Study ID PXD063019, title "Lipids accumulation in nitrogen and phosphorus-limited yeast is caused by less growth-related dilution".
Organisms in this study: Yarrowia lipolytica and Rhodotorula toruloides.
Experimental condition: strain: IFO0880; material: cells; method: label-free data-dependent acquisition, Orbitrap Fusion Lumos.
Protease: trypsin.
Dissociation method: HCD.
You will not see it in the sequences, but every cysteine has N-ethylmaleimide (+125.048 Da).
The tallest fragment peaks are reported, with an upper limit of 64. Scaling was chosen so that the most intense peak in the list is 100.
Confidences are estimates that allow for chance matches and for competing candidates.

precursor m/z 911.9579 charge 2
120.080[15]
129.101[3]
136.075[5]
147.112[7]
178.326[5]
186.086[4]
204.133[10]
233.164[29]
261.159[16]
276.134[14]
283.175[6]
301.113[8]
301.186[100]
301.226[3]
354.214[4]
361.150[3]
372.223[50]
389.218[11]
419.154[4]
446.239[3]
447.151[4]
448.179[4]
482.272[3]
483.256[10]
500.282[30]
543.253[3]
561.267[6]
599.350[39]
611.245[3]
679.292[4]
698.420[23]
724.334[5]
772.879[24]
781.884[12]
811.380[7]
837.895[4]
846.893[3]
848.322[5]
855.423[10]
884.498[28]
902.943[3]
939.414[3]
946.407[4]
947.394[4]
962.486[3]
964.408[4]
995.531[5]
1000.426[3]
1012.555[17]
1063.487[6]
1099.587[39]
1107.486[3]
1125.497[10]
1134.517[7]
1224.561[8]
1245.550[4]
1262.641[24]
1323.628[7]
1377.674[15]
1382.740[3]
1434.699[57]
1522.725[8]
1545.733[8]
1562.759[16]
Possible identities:
* IFQGDYSQWVVQAPGK, 99%
Molecular formula: C85H123N21O24
Theoretical neutral mass: 1821.9050 Da
Precursor error: -2.0 ppm
Order taken from the database: none
Fragment ions:
ion	m/z
Imm-F	120.080
y1-H2O	129.101
Imm-Y	136.075
y1	147.112
int QG	186.086
y2	204.133
a2	233.164
b2	261.159
int FQ	276.134
y3-H2O	283.175
int QGD	301.113
y3	301.186
y4-H2O	354.214
y4	372.223
b3	389.218
b4	446.239
int FQGD	448.179
y5-NH3	483.256
y5	500.282
b5-H2O	543.253
b5	561.267
y6	599.350
y7	698.420
b6	724.334
y14-H2O 2+	772.879
y14 2+	781.884
y15-NH3 2+	846.893
y15 2+	855.423
y8	884.498
precursor-H2O 2+	902.943
b8	939.414
y9-NH3	995.531
y9	1012.555
y10	1099.587
b9-H2O	1107.486
b9	1125.497
b10	1224.561
y11	1262.641
b11	1323.628
y12	1377.674
y13	1434.699
b13	1522.725
y14-NH3	1545.733
y14	1562.759